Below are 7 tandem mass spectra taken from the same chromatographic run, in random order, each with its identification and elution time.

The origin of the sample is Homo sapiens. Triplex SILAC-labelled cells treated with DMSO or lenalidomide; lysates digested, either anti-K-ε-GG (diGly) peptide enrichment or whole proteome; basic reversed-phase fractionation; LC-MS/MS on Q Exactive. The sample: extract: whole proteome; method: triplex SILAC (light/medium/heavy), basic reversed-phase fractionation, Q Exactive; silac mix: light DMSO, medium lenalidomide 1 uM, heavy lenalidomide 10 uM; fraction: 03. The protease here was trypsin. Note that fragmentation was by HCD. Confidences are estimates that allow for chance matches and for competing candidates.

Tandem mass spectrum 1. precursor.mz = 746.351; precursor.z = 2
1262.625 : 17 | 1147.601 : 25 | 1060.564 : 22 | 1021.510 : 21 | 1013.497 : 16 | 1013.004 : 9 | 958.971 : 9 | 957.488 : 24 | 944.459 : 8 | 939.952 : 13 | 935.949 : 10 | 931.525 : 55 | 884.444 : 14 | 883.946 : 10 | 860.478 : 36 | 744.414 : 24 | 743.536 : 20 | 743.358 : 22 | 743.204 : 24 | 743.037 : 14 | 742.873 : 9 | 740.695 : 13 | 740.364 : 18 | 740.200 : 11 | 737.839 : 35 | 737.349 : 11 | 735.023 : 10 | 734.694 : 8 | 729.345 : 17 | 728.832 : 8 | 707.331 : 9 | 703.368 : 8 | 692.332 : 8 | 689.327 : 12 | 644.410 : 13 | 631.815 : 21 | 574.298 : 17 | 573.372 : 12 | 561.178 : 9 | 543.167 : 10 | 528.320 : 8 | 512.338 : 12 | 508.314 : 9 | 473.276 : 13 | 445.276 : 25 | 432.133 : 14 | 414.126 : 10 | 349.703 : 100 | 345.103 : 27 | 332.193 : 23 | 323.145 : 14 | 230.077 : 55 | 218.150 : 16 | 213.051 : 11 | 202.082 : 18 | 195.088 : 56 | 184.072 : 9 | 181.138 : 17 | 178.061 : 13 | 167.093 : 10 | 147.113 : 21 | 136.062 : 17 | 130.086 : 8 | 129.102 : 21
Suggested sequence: NDDSEADTAKLNAK [confident]
Peak annotations: 147.113 = y1 | 218.150 = y2 | 332.193 = y3 | 445.276 = y4 | 573.372 = y5 | 644.410 = y6 | 860.478 = y8 | 931.525 = y9 | 1060.564 = y10 | 1147.601 = y11 | 574.298 = y11 2+ | 1262.625 = y12 | 631.815 = y12 2+ | 689.327 = y13 2+ | 230.077 = b2 | 345.103 = b3 | 432.133 = b4 | 561.178 = b5 | 129.102 = y1-H2O | 130.086 = y1-NH3 | 213.051 = b2-NH3 | 414.126 = b4-H2O | 543.167 = b5-H2O | 202.082 = a2 | 737.349 = precursor-H2O 2+ | 737.839 = precursor-NH3 2+
RT (min): 18.8

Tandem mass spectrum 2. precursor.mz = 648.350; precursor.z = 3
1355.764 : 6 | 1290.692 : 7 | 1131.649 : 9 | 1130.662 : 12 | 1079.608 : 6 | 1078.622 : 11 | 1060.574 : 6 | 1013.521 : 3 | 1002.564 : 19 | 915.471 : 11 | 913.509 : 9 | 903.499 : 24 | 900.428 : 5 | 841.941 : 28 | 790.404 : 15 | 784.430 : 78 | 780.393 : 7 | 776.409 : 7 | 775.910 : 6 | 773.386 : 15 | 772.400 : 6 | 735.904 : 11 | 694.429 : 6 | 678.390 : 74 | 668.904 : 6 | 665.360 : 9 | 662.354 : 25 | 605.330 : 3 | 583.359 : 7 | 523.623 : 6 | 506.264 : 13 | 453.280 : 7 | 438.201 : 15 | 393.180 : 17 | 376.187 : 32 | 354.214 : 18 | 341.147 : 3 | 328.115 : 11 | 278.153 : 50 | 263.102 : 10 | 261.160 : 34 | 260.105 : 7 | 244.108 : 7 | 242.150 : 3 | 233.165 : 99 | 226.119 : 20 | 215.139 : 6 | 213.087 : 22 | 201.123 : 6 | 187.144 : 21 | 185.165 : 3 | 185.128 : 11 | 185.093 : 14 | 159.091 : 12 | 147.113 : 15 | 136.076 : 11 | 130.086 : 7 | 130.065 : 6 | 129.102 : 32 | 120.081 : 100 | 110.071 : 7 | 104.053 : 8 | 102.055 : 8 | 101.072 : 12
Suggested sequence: LFDPDPQKVLQGVIDMK [confident]
Peak annotations: 147.113 = y1 | 278.153 = y2 | 393.180 = y3 | 506.264 = y4 | 605.330 = y5 | 662.354 = y6 | 903.499 = y8 | 1002.564 = y9 | 1130.662 = y10 | 1355.764 = y12 | 678.390 = y12 2+ | 735.904 = y13 2+ | 784.430 = y14 2+ | 841.941 = y15 2+ | 915.471 = y16 2+ | 261.160 = b2 | 376.187 = b3 | 129.102 = y1-H2O | 130.086 = y1-NH3 | 772.400 = y7-H2O | 773.386 = y7-NH3 | 775.910 = y14-NH3 2+ | 233.165 = a2 | 185.093 = int. DP-CO | 213.087 = int. DP | 226.119 = int. PQ | 242.150 = int. LQ | 263.102 = int. FD | 328.115 = int. DPD | 341.147 = int. DPQ | 354.214 = int. PQK | 438.201 = int. PDPQ | 453.280 = int. PQKV | 665.360 = int. PDPQKV | 694.429 = int. PQKVLQ | 101.072 = imm Q | 104.053 = imm M | 120.081 = imm F | 776.409 = y14-NH3 2+ iso1
RT (min): 89.3

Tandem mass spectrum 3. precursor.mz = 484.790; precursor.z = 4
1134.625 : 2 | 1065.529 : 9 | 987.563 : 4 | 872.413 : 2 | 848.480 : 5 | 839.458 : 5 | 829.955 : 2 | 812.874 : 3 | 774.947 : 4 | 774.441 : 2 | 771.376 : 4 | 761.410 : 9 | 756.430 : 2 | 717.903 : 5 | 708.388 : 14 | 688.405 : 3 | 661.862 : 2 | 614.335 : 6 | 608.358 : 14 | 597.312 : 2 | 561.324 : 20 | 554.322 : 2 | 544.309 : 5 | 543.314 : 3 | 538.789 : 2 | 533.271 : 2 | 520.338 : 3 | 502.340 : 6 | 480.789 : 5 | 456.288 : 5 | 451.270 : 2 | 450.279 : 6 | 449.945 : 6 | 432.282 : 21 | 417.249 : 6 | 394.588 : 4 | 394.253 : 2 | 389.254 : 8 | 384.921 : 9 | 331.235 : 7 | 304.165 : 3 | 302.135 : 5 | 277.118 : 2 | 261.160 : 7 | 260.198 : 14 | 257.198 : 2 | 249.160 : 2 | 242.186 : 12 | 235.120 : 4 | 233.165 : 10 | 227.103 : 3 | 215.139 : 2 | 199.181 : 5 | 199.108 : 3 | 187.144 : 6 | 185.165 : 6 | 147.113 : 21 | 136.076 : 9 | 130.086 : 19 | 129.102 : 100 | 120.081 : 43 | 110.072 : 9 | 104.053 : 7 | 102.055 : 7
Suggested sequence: IKFIIKKPEMFETAIK [confident]
Peak annotations: 147.113 = y1 | 260.198 = y2 | 331.235 = y3 | 432.282 = y4 | 561.324 = y5 | 708.388 = y6 | 1065.529 = y9 | 533.271 = y9 2+ | 597.312 = y10 2+ | 717.903 = y12 2+ | 774.441 = y13 2+ | 608.358 = y15 3+ | 242.186 = b2 | 389.254 = b3 | 502.340 = b4 | 688.405 = b11 2+ | 129.102 = y1-H2O | 130.086 = y1-NH3 | 543.314 = y5-H2O | 839.458 = y14-NH3 2+ | 199.108 = int. PE-CO | 227.103 = int. PE | 233.165 = int. FI-CO | 257.198 = int. KK | 261.160 = int. FI | 277.118 = int. FE | 302.135 = int. ETA | 102.055 = imm E | 104.053 = imm M | 120.081 = imm F
RT (min): 58.1

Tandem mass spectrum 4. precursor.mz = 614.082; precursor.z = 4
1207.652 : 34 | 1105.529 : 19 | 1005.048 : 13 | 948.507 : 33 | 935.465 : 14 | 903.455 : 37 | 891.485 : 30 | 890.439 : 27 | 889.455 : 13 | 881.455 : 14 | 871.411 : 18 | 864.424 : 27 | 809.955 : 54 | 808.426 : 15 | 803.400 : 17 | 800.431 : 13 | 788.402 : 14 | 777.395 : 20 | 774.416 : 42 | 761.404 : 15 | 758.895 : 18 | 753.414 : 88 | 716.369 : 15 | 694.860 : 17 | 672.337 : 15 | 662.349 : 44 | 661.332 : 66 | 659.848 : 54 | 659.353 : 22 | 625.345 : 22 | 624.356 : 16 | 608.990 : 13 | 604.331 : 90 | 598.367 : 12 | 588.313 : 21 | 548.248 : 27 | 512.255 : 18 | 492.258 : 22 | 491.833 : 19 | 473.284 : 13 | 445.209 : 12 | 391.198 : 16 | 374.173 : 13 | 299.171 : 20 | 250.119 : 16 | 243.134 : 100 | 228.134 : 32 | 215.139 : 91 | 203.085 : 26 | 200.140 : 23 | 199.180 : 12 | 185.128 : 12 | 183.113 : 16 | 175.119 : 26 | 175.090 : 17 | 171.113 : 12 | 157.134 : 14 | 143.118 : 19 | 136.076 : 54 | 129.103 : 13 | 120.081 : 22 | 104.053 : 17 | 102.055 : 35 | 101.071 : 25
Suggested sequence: LEMALNYLGIQPTKEQHQALR [confident]
Peak annotations: 175.119 = y1 | 624.356 = y5 | 881.455 = y7 | 1207.652 = y10 | 604.331 = y10 2+ | 753.414 = y13 2+ | 809.955 = y14 2+ | 891.485 = y15 2+ | 948.507 = y16 2+ | 1005.048 = y17 2+ | 243.134 = b2 | 374.173 = b3 | 445.209 = b4 | 672.337 = b6 | 864.424 = y7-NH3 | 659.353 = y11-H2O 2+ | 659.848 = y11-NH3 2+ | 215.139 = a2 | 143.118 = int. LG-CO | 157.134 = int. AL-CO | 171.113 = int. LG | 175.090 = int. MA-CO | 185.128 = int. AL | 200.140 = int. LN-CO | 203.085 = int. MA | 228.134 = int. LN | 299.171 = int. ALN | 391.198 = int. LNY | 101.071 = imm Q | 102.055 = imm E | 104.053 = imm M | 136.076 = imm Y
RT (min): 64.1

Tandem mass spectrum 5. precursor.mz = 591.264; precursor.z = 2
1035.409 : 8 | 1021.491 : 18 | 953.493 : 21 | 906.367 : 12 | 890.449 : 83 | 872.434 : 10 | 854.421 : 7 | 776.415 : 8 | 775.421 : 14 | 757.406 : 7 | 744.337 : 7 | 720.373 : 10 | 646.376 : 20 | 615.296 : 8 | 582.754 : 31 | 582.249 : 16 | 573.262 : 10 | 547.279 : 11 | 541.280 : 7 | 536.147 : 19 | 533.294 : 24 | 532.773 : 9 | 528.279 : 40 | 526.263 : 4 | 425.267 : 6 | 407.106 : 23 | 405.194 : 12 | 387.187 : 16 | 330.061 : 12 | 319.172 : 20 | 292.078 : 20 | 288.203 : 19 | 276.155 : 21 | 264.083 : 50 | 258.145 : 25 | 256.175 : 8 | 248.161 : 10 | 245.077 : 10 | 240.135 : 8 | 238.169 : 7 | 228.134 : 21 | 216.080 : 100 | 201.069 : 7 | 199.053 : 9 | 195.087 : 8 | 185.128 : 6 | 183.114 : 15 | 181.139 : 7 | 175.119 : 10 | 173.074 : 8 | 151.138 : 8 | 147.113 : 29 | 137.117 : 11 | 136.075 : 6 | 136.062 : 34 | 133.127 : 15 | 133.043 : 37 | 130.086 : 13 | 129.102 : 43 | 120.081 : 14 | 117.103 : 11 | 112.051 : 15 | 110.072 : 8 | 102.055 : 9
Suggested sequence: C(+57.02)MDEIKEEK [confident]
Peak annotations: 147.113 = y1 | 276.155 = y2 | 405.194 = y3 | 533.294 = y4 | 646.376 = y5 | 775.421 = y6 | 890.449 = y7 | 1021.491 = y8 | 292.078 = b2 | 407.106 = b3 | 536.147 = b4 | 906.367 = b7 | 1035.409 = b8 | 129.102 = y1-H2O | 130.086 = y1-NH3 | 258.145 = y2-H2O | 387.187 = y3-H2O | 757.406 = y6-H2O | 872.434 = y7-H2O | 133.043 = a1 | 264.083 = a2 | 582.249 = precursor-H2O 2+ | 582.754 = precursor-NH3 2+ | 245.077 = int. DE | 102.055 = imm E
RT (min): 18.9

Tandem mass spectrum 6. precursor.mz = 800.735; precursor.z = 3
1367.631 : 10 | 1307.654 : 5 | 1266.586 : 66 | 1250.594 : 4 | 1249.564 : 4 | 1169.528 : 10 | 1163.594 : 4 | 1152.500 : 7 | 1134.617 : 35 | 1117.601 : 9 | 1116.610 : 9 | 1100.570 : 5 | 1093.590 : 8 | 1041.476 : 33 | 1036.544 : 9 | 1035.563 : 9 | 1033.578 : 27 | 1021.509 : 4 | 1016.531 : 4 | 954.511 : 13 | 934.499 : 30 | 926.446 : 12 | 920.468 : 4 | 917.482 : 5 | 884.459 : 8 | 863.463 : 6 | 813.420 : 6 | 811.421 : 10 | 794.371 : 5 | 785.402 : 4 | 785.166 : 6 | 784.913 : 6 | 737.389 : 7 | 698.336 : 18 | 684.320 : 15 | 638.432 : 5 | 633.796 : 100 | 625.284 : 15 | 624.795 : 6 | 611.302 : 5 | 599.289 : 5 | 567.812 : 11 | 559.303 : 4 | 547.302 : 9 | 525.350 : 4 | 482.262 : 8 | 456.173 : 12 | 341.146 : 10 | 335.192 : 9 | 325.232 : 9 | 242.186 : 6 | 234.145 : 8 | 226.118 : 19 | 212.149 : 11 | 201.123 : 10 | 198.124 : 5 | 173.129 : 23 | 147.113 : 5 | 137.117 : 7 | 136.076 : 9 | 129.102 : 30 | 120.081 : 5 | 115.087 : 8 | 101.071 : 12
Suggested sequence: IKVYNTSGAVTPQDDLSEFTSK [confident]
Peak annotations: 147.113 = y1 | 234.145 = y2 | 335.192 = y3 | 482.262 = y4 | 611.302 = y5 | 698.336 = y6 | 811.421 = y7 | 926.446 = y8 | 1041.476 = y9 | 1169.528 = y10 | 1266.586 = y11 | 633.796 = y11 2+ | 1367.631 = y12 | 684.320 = y12 2+ | 242.186 = b2 | 863.463 = b8 | 934.499 = b9 | 1134.617 = b11 | 567.812 = b11 2+ | 129.102 = y1-H2O | 1152.500 = y10-NH3 | 1249.564 = y11-NH3 | 624.795 = y11-H2O 2+ | 625.284 = y11-NH3 2+ | 1116.610 = b11-H2O | 559.303 = b11-NH3 2+ | 173.129 = int. VT-CO | 198.124 = int. PQ-CO | 201.123 = int. VT | 226.118 = int. PQ | 341.146 = int. PQD | 456.173 = int. PQDD | 101.071 = imm Q | 120.081 = imm F | 136.076 = imm Y
RT (min): 59.0

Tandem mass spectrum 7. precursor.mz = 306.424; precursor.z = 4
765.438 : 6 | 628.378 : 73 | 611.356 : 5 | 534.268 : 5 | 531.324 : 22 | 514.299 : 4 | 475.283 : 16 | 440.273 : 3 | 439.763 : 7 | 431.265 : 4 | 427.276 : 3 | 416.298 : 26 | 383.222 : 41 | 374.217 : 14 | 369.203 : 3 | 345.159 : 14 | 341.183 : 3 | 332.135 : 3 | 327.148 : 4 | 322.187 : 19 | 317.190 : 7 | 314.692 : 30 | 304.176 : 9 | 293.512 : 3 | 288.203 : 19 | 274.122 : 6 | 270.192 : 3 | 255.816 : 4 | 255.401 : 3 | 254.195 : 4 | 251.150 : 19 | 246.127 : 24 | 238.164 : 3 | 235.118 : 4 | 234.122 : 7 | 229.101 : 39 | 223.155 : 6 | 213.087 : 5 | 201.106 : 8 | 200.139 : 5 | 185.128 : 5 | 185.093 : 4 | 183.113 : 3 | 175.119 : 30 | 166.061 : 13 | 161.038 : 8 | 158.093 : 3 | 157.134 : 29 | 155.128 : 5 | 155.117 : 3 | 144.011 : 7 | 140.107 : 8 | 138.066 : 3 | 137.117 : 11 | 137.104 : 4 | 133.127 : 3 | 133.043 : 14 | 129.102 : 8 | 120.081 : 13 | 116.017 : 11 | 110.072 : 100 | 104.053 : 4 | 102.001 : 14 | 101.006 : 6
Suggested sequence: C(+57.02)LAIHPDKIR [confident]
Peak annotations: 175.119 = y1 | 288.203 = y2 | 416.298 = y3 | 531.324 = y4 | 628.378 = y5 | 314.692 = y5 2+ | 765.438 = y6 | 383.222 = y6 2+ | 255.816 = y6 3+ | 439.763 = y7 2+ | 293.512 = y7 3+ | 475.283 = y8 2+ | 317.190 = y8 3+ | 274.122 = b2 | 345.159 = b3 | 158.093 = y1-NH3 | 270.192 = y2-H2O | 200.139 = y3-NH3 2+ | 514.299 = y4-NH3 | 611.356 = y5-NH3 | 374.217 = y6-H2O 2+ | 327.148 = b3-H2O | 133.043 = a1 | 246.127 = a2 | 157.134 = int. LA-CO | 185.093 = int. PD-CO | 185.128 = int. LA | 213.087 = int. PD | 223.155 = int. IH-CO | 235.118 = int. HP | 251.150 = int. IH | 322.187 = int. AIH | 341.183 = int. PDK | 110.072 = imm H
RT (min): 27.7